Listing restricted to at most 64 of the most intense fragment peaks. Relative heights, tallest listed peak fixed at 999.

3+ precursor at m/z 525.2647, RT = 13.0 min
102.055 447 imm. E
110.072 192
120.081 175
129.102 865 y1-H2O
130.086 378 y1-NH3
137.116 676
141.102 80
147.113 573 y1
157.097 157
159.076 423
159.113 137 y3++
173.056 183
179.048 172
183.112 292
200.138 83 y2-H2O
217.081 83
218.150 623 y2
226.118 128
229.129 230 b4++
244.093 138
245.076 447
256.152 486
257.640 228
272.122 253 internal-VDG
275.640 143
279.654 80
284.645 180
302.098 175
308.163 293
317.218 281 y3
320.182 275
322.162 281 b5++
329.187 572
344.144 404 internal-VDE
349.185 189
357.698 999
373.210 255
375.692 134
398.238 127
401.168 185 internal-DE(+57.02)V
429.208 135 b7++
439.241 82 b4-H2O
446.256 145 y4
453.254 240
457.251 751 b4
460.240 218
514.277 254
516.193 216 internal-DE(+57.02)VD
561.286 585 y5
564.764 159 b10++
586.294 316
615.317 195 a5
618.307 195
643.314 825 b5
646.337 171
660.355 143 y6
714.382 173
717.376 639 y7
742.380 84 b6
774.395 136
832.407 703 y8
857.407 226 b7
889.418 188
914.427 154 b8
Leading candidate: RKGDE(+57.02)VDGVDEVAK
How sure: tentative
Next best: RKGD(+57.02)EVDGVDEVAK - speculative; (+57.02)-RKGDEVDGVDEVAK - speculative; RK(+57.02)GDEVDGVDEVAK - speculative
Observed mass: 1572.772 Da

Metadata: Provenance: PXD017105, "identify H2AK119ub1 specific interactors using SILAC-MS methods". The sample was obtained from Homo sapiens. Sample details: strain: HEK293T; material: nuclear extract pull-down; extract: mononucleosome pull-down, in-gel digest; bait: H2AK119ub1 mononucleosome and unmodified H2A mononucleosome mixed. For digestion, trypsin was used. Note that the data were acquired on Q Exactive with HCD fragmentation.